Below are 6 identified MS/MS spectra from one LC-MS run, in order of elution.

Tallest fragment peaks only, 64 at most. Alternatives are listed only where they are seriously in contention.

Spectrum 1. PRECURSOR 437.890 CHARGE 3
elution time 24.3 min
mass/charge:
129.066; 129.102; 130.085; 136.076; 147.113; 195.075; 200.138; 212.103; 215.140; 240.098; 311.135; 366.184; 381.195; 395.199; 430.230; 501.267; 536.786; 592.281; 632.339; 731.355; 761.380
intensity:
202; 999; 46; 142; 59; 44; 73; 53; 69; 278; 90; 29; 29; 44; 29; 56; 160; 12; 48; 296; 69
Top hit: (-17.03)-QQAAAKPDDKEK, fairly confident, 90%
Mods: cyclisation to pyroglutamate on the N-terminus | Calculated mass: 1310.6466 Da | Cleavages seen: 5 of 11
Fragment assignments:
129.102: y1-H2O
130.085: y1-NH3
147.113: y1
212.103: a2
240.098: b2
311.135: b3
366.184: y6++
430.230: y7++
501.267: y9++
536.786: y10++
731.355: y6

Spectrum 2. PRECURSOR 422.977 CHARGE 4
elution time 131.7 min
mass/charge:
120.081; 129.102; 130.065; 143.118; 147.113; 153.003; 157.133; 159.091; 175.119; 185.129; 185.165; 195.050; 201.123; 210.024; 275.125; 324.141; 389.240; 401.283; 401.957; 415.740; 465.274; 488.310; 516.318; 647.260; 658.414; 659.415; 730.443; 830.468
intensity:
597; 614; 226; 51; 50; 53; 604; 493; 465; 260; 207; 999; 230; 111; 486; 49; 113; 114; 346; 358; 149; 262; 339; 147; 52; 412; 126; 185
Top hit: HHWADIVADKDLLR, confident, 99%
Mods: none | Calculated mass: 1687.8794 Da | Cleavages seen: 7 of 13
Fragment assignments:
159.091: imm(W)
175.119: y1
275.125: b2
324.141: b5++
401.283: y3
415.740: y7++
465.274: y8++
516.318: y4
647.260: b5
830.468: y7

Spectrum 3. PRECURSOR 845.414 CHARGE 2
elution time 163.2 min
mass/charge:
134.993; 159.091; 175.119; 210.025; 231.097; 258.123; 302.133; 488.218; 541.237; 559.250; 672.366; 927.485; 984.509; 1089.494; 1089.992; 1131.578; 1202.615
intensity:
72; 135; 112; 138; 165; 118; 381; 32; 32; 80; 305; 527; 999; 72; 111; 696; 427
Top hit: TEAWAFGPSAPGTELR, confident, 99%
Mods: none | Calculated mass: 1688.8158 Da | Cleavages seen: 8 of 15
Fragment assignments:
159.091: imm(W)
175.119: y1
231.097: b2
258.123: internal AW
302.133: b3
488.218: b4
541.237: b5-H2O
559.250: b5
672.366: y6
927.485: y9
984.509: y10
1131.578: y11
1202.615: y12

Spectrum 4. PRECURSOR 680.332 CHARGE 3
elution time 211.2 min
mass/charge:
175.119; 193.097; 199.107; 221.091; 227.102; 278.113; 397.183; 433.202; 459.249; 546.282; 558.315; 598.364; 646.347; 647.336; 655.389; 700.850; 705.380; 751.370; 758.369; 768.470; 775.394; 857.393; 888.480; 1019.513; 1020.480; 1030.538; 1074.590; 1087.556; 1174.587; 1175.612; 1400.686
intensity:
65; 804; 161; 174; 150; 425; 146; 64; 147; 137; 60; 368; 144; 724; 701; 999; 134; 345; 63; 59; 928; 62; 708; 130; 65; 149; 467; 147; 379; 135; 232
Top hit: LNSDVDVNYMIQTLREE, fairly confident, 90%
Mods: none | Calculated mass: 2037.9677 Da | Cleavages seen: 7 of 16
Fragment assignments:
433.202: y3
546.282: y4
647.336: y5
758.369: y6-NH3
775.394: y6
857.393: b8
888.480: y7
1019.513: y8
1020.480: b9
Probably co-isolated: GYGFITPESGPDLFVHFR/3 at m/z 680.34, with y1 175.119, b2 221.091, b3 278.113, y4 558.315, y5 705.380, y8 1030.538, y12 1400.686

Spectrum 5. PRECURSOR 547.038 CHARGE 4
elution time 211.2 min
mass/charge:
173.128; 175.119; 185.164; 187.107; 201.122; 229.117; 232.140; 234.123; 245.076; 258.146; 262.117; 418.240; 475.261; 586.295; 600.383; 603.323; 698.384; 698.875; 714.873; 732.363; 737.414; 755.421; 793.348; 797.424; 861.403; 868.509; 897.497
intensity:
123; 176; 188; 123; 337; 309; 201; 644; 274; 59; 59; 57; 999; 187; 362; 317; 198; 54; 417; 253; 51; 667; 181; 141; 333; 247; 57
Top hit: IGKEIDVLIDEVEEQGSVGR, fairly confident, 90%
Mods: none | Calculated mass: 2184.1274 Da | Cleavages seen: 9 of 19
Fragment assignments:
175.119: y1
187.107: internal SV
201.122: internal ID-CO
229.117: internal ID
232.140: y2
245.076: internal DE
258.146: internal KE
418.240: y4
475.261: y5
586.295: y6-NH3
603.323: y6
732.363: y7
737.414: b7-H2O
755.421: b7
861.403: y8
868.509: b8

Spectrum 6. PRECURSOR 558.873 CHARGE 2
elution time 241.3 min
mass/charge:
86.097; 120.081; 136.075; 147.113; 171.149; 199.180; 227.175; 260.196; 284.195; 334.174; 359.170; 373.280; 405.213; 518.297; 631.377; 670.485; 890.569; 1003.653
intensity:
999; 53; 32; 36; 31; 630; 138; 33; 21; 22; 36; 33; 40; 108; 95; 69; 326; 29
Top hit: LLGYLALLIK, confident, 99%
Mods: none | Calculated mass: 1115.7318 Da | Cleavages seen: 8 of 9
Fragment assignments:
86.097: imm(L/I)
136.075: imm(Y)
147.113: y1
199.180: a2
227.175: b2
260.196: y2
284.195: b3
334.174: internal LGY
373.280: y3
405.213: internal GYLA
631.377: b6
670.485: y6
890.569: y8
1003.653: y9

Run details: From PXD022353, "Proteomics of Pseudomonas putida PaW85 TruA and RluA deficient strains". Organism of origin: Pseudomonas putida KT2440. Sample conditions: strain: PaW85 (KT2440 isogenic); material: whole cells; genotype: truA deletion; medium: M9 glucose + casamino acids; time: mid-log phase. Protein digestion was performed with trypsin. Spectra were acquired on LTQ Orbitrap XL.